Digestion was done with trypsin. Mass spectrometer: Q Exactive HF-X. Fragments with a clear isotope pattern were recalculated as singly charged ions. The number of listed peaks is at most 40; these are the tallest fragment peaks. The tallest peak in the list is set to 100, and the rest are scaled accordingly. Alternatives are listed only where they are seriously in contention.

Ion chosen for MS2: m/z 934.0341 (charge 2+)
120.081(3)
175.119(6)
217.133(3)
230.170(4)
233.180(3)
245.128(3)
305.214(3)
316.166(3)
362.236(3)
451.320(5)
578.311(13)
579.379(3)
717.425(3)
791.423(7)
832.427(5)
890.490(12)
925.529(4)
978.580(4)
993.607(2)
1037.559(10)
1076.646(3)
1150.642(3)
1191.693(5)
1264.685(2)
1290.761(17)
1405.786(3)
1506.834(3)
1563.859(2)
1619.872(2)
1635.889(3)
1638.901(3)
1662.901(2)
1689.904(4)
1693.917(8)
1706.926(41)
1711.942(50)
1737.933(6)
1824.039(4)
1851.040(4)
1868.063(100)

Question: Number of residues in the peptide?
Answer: Its length is 14 residues.

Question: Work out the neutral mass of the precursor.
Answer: 1866.054 Da = 2 × (m/z − 1.00728).

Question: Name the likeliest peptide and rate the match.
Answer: [TMTpro]-GTDVNVFINILTTR (prob. 0.99)

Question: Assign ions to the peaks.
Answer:
immonium F: 120.081
y1+: 175.119
cleaved tag: 305.214
b1+: 362.236
b3+: 578.311
y6+: 717.425
b5+: 791.423
b6+: 890.490
p-NH3++: 925.529
b7+: 1037.559
y9+: 1076.646
b8+: 1150.642
b9+: 1264.685

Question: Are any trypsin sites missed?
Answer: Missed cleavages: none.

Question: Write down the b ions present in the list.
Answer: b1, b3, b5, b6, b7, b8 and b9.

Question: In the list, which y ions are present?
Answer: y1, y6 and y9.

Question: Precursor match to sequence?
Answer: Expected m/z 934.0341; deviation +0.1 ppm.